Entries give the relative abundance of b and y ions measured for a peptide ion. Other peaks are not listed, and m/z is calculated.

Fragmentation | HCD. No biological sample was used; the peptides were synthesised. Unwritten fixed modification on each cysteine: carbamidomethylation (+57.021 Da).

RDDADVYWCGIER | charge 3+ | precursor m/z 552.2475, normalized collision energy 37
```
175.119   19 y1
272.135   2 b2
304.162   5 y2
317.652   2 y5++
387.162   8 b3
410.692   1 y6++
417.246   4 y3
458.199   5 b4
474.267   38 y4
511.222   1 b8++
573.226   100 b5
634.298   56 y5
672.295   43 b6
820.377   38 y6
835.358   30 b7
983.440   8 y7
1021.437   3 b8
```

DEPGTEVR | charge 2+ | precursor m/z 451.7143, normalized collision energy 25
```
175.119   1 y1
245.077   11 b2
274.187   1 y2
329.680   100 y6++
342.130   1 b3
403.230   1 y3
504.278   2 y4
561.299   6 y5
658.352   32 y6
```

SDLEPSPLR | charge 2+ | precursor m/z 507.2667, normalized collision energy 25
```
175.119   1 y1
203.066   6 b2
236.648   1 y4++
285.174   10 y5++
316.150   20 b3
349.695   1 y6++
385.256   2 y3
406.237   2 y7++
445.193   17 b4
472.288   2 y4
542.246   1 b5
569.341   100 y5
698.383   14 y6
811.467   6 y7
926.494   1 y8
```

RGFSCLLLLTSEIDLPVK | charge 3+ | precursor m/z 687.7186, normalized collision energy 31
```
147.113   14 y1
343.234   65 y3
361.176   20 b6++
417.718   34 b7++
456.318   33 y4
474.260   35 b8++
530.802   11 b9++
571.345   19 y5
581.326   12 b10++
608.261   19 b5
684.429   32 y6
721.345   59 b6
813.472   24 y7
834.429   100 b7
850.979   7 y15++
900.504   49 y8
908.487   7 b16++
947.513   74 b8
1001.551   76 y9
1060.597   24 b9
1114.635   26 y10
1227.719   13 y11
```

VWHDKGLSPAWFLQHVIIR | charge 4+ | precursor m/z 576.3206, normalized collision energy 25
```
175.119   7 y1
286.155   13 b2
319.211   3 y5++
401.287   7 y3
418.724   7 b7++
423.214   5 b3
460.603   54 y11+++
462.240   19 b8++
489.614   20 y12+++
500.355   9 y4
510.767   3 b9++
513.316   11 y8++
546.285   5 b10++
606.356   15 y9++
627.356   12 y16+++
634.665   5 b16+++
637.414   13 y5
639.325   5 b11++
641.875   13 y10++
673.043   100 y17+++
690.401   50 y11++
733.917   7 y12++
735.069   21 y18+++
765.473   7 y6
833.430   4 b14++
836.441   8 b7
923.473   9 b8
1025.625   5 y8
```

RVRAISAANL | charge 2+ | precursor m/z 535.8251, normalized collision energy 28
```
132.102   11 y1
246.145   20 y2
298.703   6 b5++
317.182   4 y3
342.219   9 b6++
377.738   12 b7++
412.278   8 b3
413.256   27 b8++
470.278   100 b9++
475.251   4 y5
825.505   15 b8
914.542   11 y9
```

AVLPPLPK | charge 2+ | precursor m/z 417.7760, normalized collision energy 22
```
147.113   6 y1
171.113   59 b2
244.166   16 y2
276.181   10 y5++
284.197   17 b3
332.723   44 y6++
381.250   4 b4
454.302   15 y4
478.302   1 b5
551.355   100 y5
591.386   6 b6
664.439   75 y6
```